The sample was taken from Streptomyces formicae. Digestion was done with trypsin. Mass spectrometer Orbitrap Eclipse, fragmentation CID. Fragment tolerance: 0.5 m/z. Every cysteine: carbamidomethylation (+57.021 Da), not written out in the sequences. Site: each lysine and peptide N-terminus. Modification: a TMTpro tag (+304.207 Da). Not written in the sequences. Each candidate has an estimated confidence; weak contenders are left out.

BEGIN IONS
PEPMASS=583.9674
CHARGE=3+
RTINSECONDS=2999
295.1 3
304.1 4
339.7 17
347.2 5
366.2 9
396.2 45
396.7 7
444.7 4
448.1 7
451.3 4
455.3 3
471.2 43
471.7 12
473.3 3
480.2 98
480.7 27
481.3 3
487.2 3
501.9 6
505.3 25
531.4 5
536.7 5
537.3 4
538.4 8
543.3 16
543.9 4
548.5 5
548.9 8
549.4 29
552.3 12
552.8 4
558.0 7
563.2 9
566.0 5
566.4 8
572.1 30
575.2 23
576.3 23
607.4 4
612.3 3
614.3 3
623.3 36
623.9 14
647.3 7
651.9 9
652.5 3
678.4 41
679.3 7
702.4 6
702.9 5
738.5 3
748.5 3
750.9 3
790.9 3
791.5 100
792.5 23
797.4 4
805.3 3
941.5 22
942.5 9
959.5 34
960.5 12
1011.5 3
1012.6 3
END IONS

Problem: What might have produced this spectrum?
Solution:
#1 ACAALPGGTAAGTDGR (confidence 0.99)

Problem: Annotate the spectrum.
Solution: b4++ 339.7, y3 347.2, y8-NH3++ or y8-H2O++ 366.2, y11++ 480.2, b8++ 501.9, y5 505.3, b9-H2O++ 543.3, b9++ 552.3, y6 576.3, b3 607.4, b11++ 623.3, y7 647.3, b12++ 651.9, b4 678.4, b4 13C 679.3, b13++ 702.4, y8 748.5, b5 791.5, b5 13C 792.5, y9 805.3, y11-H2O 941.5, y11-H2O 13C 942.5, y11 959.5, y11 13C 960.5

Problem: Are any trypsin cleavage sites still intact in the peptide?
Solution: Count: 0.

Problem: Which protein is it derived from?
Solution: Penicillin amidase (KY5_7669c, A0A291QME1), residues 580 to 595.

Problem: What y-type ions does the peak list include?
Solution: y3, y5, y6, y7, y8, y9 and y11.

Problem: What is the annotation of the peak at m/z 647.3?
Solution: The peak at m/z 647.3 comes from y7, that is, the last 7 residues (AAGTDGR), charge 1+.